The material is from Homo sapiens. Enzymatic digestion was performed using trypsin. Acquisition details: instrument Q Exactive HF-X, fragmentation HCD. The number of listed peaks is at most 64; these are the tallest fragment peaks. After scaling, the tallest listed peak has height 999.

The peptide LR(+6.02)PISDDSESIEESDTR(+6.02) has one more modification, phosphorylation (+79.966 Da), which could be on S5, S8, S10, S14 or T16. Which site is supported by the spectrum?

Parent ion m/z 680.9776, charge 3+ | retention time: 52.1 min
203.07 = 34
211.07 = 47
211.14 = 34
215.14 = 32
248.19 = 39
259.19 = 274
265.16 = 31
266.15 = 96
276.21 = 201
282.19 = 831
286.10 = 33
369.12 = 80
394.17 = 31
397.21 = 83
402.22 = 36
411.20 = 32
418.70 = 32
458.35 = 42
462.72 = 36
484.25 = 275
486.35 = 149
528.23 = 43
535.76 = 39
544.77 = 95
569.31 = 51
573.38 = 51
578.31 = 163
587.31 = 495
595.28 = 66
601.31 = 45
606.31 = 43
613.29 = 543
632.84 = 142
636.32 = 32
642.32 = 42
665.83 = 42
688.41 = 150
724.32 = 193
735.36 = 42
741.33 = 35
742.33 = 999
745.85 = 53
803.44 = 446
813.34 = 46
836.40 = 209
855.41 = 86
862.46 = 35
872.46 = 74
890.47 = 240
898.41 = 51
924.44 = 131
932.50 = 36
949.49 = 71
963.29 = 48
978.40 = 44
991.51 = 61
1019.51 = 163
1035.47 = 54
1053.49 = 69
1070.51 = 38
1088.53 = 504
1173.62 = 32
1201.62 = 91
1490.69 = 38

Modification site S10, peptide LR(+6.02)PISDDSES(+79.97)IEESDTR(+6.02). For b8 at 890.47 and b9 at 1019.51, S10 gives a match and placement on S8 gives none. S10 accounts for y4 at 484.25, y5 at 613.29 and y6 at 742.33, which S14 cannot do. Looking at b7 at 803.44, b8 at 890.47 and b9 at 1019.51, the match is with S10, not with S5.

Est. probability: 99%
Annotated peaks: 203.07 (SD internal), 211.14 (PI internal), 259.19 (b2-17), 265.16 (y2-17), 276.21 (b2), 282.19 (y2), 397.21 (y3), 402.22 (b7^2+), 458.35 (a4), 462.72 (y8-98^2+), 484.25 (y4), 486.35 (b4), 528.23 (PISDD internal), 544.77 (b10-98^2+), 573.38 (b5), 595.28 (y5-18), 601.31 (b11-98^2+), 613.29 (y5), 665.83 (b12-98^2+), 688.41 (b6), 724.32 (y6-18), 742.33 (y6), 803.44 (b7), 855.41 (y7), 872.46 (b8-18), 890.47 (b8), 924.44 (y8-98), 991.51 (a9), 1019.51 (b9), 1053.49 (y9-98), 1088.53 (b10-98), 1201.62 (b11-98)